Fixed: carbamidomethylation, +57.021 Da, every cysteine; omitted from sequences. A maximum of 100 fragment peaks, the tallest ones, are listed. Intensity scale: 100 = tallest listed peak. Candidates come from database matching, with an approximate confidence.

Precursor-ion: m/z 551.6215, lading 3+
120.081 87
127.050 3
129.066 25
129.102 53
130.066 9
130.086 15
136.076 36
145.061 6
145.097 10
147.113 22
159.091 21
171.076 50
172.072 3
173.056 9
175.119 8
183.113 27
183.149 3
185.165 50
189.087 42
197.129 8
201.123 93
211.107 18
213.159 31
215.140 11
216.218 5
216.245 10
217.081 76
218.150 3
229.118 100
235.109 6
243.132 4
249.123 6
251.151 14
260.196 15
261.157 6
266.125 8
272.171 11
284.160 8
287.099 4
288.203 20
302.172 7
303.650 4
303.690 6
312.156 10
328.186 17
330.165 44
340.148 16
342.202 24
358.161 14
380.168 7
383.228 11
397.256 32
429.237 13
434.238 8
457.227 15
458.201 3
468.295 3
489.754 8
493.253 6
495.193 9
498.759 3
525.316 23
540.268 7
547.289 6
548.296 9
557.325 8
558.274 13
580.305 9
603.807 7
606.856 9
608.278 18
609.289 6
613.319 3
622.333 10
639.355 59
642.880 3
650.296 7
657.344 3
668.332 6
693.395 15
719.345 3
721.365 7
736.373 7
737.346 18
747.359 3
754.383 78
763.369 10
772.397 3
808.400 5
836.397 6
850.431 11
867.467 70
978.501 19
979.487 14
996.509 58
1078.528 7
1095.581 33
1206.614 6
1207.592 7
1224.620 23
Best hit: TDLVEVELDNGAHLK
P(correct): 0.99
Calculated monoisotopic mass: 1651.8417 Da
Precursor error: +0.6 ppm
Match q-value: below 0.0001
What each peak is:
147.113 → y1
260.196 → y2
397.256 → y3
468.295 → y4
525.316 → y5
639.355 → y6
754.383 → y7
867.467 → y8
434.238 → y8++
996.509 → y9
498.759 → y9++
1095.581 → y10
548.296 → y10++
1224.620 → y11
217.081 → b2
330.165 → b3
429.237 → b4
558.274 → b5
657.344 → b6
129.102 → y1-H2O
130.086 → y1-NH3
622.333 → y6-NH3
736.373 → y7-H2O
850.431 → y8-NH3
978.501 → y9-H2O
979.487 → y9-NH3
489.754 → y9-H2O++
1206.614 → y11-H2O
1207.592 → y11-NH3
603.807 → y11-H2O++
312.156 → b3-H2O
540.268 → b5-H2O
189.087 → a2
302.172 → a3
129.066 → internal-GA
172.072 → internal-NG
185.165 → internal-LV-CO
201.123 → internal-DL-CO
213.159 → internal-LV
215.140 → internal-EL-CO
229.118 → internal-DL
243.132 → internal-EL
251.151 → internal-HL
266.125 → internal-GAH
287.099 → internal-DNG
328.186 → internal-DLV
340.148 → internal-EVE-H2O
342.202 → internal-LVE
358.161 → internal-EVE
380.168 → internal-NGAH
457.227 → internal-DLVE

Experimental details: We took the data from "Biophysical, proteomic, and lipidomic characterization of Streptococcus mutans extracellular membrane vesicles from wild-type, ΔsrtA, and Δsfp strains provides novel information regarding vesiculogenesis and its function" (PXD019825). Taxon: Streptococcus mutans serotype C. Protein cleavage by trypsin. Instrument for these spectra: Q Exactive HF.